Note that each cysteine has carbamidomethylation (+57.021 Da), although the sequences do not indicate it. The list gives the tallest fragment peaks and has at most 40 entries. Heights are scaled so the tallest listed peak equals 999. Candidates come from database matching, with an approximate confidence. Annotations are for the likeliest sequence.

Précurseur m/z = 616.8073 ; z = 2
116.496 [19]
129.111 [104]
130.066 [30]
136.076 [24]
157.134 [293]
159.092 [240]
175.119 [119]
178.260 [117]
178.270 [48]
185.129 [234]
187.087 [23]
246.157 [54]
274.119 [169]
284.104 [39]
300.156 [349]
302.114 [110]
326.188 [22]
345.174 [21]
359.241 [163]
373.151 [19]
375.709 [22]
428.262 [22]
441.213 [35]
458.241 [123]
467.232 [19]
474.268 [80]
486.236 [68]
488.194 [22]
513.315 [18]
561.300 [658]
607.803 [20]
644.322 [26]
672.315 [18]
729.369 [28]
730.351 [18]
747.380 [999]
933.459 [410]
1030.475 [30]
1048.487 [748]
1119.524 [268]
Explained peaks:
175.119,y1
246.157,y2
359.241,y3
474.268,y4
561.300,y5
747.380,y6
933.459,y7
467.232,y7^2
1048.487,y8
1119.524,y9
185.129,b2
300.156,b3
486.236,b4
672.315,b5
729.369,y6-H2O
730.351,y6-NH3
1030.475,y8-H2O
157.134,a2
458.241,a4
644.322,a5
607.803,precursor-H2O^2
274.119,internal-WS
302.114,internal-DW
373.151,internal-ADW
488.194,internal-DWW
159.092,immonium W
Putative IDs: {"LADWWSDIAR": 0.99}
PTMs: none
Mass error: +1.2 ppm
From protein: Acetolactate synthase (ilvI, Q2K6H7)
Protein positions: 345-354
Measured neutral mass: 1231.600 Da
Order taken from the database: none

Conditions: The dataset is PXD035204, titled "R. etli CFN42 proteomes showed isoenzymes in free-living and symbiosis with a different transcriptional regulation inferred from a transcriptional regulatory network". The sample was sourced from Rhizobium etli CFN 42. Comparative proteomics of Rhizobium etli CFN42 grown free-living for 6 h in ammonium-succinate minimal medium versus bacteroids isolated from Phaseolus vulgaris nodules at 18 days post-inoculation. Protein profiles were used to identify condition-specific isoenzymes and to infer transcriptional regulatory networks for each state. Conditions of this sample: strain: CFN42; material: free-living cells; setting: free-living culture; time: 6 h growth; medium: minimal medium with ammonium chloride and succinate. Digest: trypsin. These are HCD spectra acquired on LTQ.